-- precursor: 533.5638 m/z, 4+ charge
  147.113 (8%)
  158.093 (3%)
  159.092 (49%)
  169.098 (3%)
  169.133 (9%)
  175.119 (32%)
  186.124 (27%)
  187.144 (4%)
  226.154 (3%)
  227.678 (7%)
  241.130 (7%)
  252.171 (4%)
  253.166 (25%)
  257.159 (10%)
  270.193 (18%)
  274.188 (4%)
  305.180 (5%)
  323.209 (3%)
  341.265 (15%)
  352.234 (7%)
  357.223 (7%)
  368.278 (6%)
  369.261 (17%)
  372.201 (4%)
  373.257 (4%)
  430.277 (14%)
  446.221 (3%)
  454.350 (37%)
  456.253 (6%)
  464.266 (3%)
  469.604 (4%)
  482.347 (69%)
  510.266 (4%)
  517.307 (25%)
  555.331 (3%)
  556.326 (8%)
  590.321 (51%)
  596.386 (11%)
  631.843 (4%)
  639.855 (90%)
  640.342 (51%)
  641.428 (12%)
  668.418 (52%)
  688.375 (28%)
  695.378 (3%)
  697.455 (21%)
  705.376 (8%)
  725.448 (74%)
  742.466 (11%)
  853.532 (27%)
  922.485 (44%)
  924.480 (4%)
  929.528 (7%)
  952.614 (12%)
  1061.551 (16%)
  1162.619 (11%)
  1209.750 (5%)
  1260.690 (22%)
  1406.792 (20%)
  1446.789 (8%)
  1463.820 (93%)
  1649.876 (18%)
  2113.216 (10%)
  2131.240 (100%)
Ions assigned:
158.093: y1-NH3
159.092: imm W
175.119: y1
186.124: int(GK)
253.166: b2-NH3
257.159: y2-NH3
270.193: b2
274.188: y2
341.265: a3
352.234: b3-NH3
357.223: int(VTR)
369.261: b3
372.201: int(WGK)
373.257: y3
430.277: y4
454.350: a4
469.604: y13³⁺
482.347: b4
517.307: y5
590.321: y11²⁺
596.386: b10-H2O²⁺
639.855: y12²⁺
668.418: b5
688.375: y7
695.378: y13-NH3²⁺
697.455: a6
725.448: b6
853.532: b7
922.485: y9
929.528: b17²⁺
952.614: b8
1061.551: y10-NH3
1162.619: y11-NH3
1209.750: b10
1260.690: y12-H2O
1406.792: y13
1446.789: y14-NH3
1463.820: y14
1649.876: y15
2131.240: precursor
First choice: IRVIWGKVTRPHGNSGVVR (secure)
PTMs: none; Monoisotopic mass: 2130.2287 Da; Matched intensity: 85%; Observed mass: 2130.226 Da; Order not fixed by the main ion series: I1-R2, T9-R10, P11-H12, G13-N14

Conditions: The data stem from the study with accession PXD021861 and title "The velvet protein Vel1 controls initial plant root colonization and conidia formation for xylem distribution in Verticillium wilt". Sample organism: Verticillium dahliae JR2. Mycelium grown 72 h in potato dextrose medium; lysate GFP-Trap pull-down, glycine elution, chloroform-methanol precipitation, RapiGest, trypsin digestion, StageTip cleanup; nanoLC on PepMap C18 50 cm column, Q Exactive HF, HCD, label-free quantification. Recorded for this sample: strain: JR2; material: mycelium; medium: potato dextrose medium; time: 72 h growth; extract: GFP-Trap affinity pull-down. Proteins were cut into peptides with trypsin. The instrument in this experiment was Q Exactive HF. The software merged each recognised isotope cluster into one peak at charge 1.